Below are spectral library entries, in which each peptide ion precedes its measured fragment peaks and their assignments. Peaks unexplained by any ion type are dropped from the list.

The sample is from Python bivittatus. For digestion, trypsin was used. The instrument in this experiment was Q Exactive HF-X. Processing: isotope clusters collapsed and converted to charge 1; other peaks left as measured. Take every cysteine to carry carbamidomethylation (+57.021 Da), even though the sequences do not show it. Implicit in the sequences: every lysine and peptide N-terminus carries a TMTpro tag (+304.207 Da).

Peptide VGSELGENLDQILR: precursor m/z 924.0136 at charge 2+
158.092 ... 1 y(1)-NH3
175.119 ... 9 y(1)
271.176 ... 2 y(2)-NH3
288.203 ... 2 y(2)
305.214 ... 6 tag ion
376.288 ... 7 a(1)
401.287 ... 1 y(3)
404.283 ... 14 b(1)
461.304 ... 2 b(2)
511.335 ... 1 y(4)-H2O
512.318 ... 2 y(4)-NH3
529.346 ... 26 y(4)
548.337 ... 2 b(3)
644.373 ... 1 y(5)
649.384 ... 1 a(4)
677.379 ... 6 b(4)
757.455 ... 1 y(6)
790.463 ... 5 b(5)
847.485 ... 2 b(6)
854.471 ... 1 y(7)-NH3
871.500 ... 6 y(7)
976.527 ... 4 b(7)
1057.563 ... 5 y(9)
1090.570 ... 3 b(8)
1170.648 ... 6 y(10)
1203.651 ... 3 b(9)
1299.689 ... 2 y(11)
1318.682 ... 8 b(10)
1386.726 ... 3 y(12)
1443.744 ... 16 y(13)
1446.743 ... 2 b(11)
1542.810 ... 3 b(12)-NH3
1559.817 ... 1 b(12)
1847.018 ... 100 prec
ID confidence: 0.99

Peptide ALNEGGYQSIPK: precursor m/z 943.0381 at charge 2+
136.076 ... 5 imm(Y)
305.214 ... 8 tag ion
348.257 ... 5 a(1)
376.252 ... 18 b(1)
451.320 ... 7 y(1)
461.341 ... 1 a(2)
489.336 ... 10 b(2)
548.373 ... 100 y(2)
603.379 ... 9 b(3)
661.457 ... 5 y(3)
704.427 ... 3 a(4)
732.422 ... 11 b(4)
748.489 ... 6 y(4)
789.443 ... 6 b(5)
846.465 ... 12 b(6)
859.520 ... 2 y(5)-NH3
876.548 ... 2 y(5)
934.033 ... 2 prec-H2O^2
981.533 ... 4 a(7)
1009.528 ... 12 b(7)
1039.611 ... 1 y(6)
1096.635 ... 1 y(7)
1109.592 ... 2 a(8)
1137.586 ... 13 b(8)
1153.658 ... 3 y(8)
1196.624 ... 3 a(9)
1206.606 ... 13 b(9)-H2O
1224.619 ... 21 b(9)
1282.696 ... 1 y(9)
1309.708 ... 5 a(10)
1319.691 ... 15 b(10)-H2O
1337.703 ... 15 b(10)
1396.741 ... 2 y(10)
1509.822 ... 1 y(11)
1885.069 ... 39 prec
ID confidence: 0.99

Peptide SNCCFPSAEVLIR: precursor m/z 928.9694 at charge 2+
120.081 ... 2 imm(F)
175.119 ... 16 y(1)
271.177 ... 2 y(2)-NH3
288.203 ... 2 y(2)
305.214 ... 10 tag ion
385.172 ... 5 int. PSAE
392.246 ... 6 b(1)
500.355 ... 9 y(4)
506.289 ... 3 b(2)
666.321 ... 2 b(3)
787.467 ... 2 y(7)
798.356 ... 3 a(4)
826.351 ... 6 b(4)
884.523 ... 16 y(8)
945.423 ... 5 a(5)
973.419 ... 17 b(5)
1031.589 ... 7 y(9)
1191.619 ... 4 y(10)
1351.651 ... 4 y(11)
1357.583 ... 4 b(9)
1448.666 ... 2 y(12)-NH3
1456.654 ... 2 b(10)
1465.691 ... 6 y(12)
1569.736 ... 2 b(11)
1856.931 ... 100 prec
ID confidence: 0.99